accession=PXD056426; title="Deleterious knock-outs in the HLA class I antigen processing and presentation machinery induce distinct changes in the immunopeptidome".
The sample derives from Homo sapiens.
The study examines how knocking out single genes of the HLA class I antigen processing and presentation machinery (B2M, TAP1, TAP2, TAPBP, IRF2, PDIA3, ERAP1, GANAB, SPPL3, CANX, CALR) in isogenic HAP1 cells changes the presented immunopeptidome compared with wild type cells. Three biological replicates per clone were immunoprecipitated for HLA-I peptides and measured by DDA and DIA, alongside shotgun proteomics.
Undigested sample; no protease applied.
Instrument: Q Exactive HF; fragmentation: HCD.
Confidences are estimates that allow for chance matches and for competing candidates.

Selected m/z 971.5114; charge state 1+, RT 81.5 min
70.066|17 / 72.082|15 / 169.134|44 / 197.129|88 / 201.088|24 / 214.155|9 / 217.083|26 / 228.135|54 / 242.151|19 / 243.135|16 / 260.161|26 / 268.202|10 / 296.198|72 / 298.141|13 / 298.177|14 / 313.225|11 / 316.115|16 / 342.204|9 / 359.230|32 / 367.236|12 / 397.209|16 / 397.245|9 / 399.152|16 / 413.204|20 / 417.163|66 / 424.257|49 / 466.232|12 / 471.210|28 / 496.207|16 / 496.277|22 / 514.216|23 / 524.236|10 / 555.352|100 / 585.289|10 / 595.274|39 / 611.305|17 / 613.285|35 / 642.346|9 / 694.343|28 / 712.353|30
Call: AEDTPVVQL - 99%
Molecular formula: C42H70N10O16
Calculated monoisotopic mass: 970.4971 Da
Error: +7.2 ppm
Share of listed intensity explained: 82%
Cleavages seen: 6 of 8
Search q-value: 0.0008
From protein: Transforming acidic coiled-coil-containing protein 3 (TACC3, Q9Y6A5)
Protein's organism: Homo sapiens
Measured neutral mass: 970.504 Da
Order taken from the database: A1-E2, Q8-L9
Marked peaks:
70.066|17 P immonium / 72.082|15 V immonium / 169.134|44 internal-PV-CO / 197.129|88 internal-PV / 201.088|24 b2+ / 214.155|9 ? / 217.083|26 internal-DT / 228.135|54 internal-VQ / 242.151|19 y2-H2O+ / 243.135|16 ? / 260.161|26 y2+ / 268.202|10 ? / 296.198|72 internal-PVV / 298.141|13 ? / 298.177|14 internal-TPV / 313.225|11 ? / 316.115|16 b3+ / 342.204|9 ? / 359.230|32 y3+ / 367.236|12 ? / 397.209|16 ? / 397.245|9 internal-TPVV / 399.152|16 b4-H2O+ / 413.204|20 internal-DTPV / 417.163|66 b4+ / 424.257|49 internal-PVVQ / 466.232|12 ? / 471.210|28 ? / 496.207|16 b5-H2O+ / 496.277|22 ? / 514.216|23 b5+ / 524.236|10 ? / 555.352|100 y5+ / 585.289|10 a6+ / 595.274|39 b6-H2O+ / 611.305|17 ? / 613.285|35 b6+ / 642.346|9 ? / 694.343|28 b7-H2O+ / 712.353|30 b7+